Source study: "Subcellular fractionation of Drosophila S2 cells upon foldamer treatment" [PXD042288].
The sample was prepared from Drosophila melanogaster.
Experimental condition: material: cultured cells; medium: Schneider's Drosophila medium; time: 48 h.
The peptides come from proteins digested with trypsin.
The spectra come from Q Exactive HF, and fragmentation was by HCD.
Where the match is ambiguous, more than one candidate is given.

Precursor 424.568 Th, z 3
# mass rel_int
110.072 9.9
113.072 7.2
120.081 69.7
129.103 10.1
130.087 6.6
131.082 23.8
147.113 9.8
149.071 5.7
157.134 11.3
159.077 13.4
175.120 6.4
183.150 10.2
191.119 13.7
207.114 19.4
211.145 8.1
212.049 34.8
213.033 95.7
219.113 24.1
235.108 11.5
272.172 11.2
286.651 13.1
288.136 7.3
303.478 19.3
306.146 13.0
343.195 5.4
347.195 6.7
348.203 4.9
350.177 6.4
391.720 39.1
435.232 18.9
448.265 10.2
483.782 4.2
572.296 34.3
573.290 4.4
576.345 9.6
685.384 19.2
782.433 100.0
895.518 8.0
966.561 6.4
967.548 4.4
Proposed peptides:
- ASFALPLHYPR - confident
Modified residues: none; From protein: Protein misato (mst, O01939); Location: 253-263; Measured neutral mass: 1270.682 Da
Explained peaks:
110.072,Imm-H
120.081,Imm-F
131.082,a2+
159.077,b2+
175.120,y1+
183.150,internal-LP-CO
191.119,internal-FA-CO
207.114,internal-SF-CO
211.145,internal-LP
219.113,internal-FA
235.108,internal-SF
272.172,y2+
286.651,y4++
288.136,b3-H2O+
306.146,b3+
343.195,y5++
348.203,internal-PLH
391.720,y6++
435.232,y3+
448.265,y7++
483.782,y8++
572.296,y4+
685.384,y5+
782.433,y6+
895.518,y7+
966.561,y8+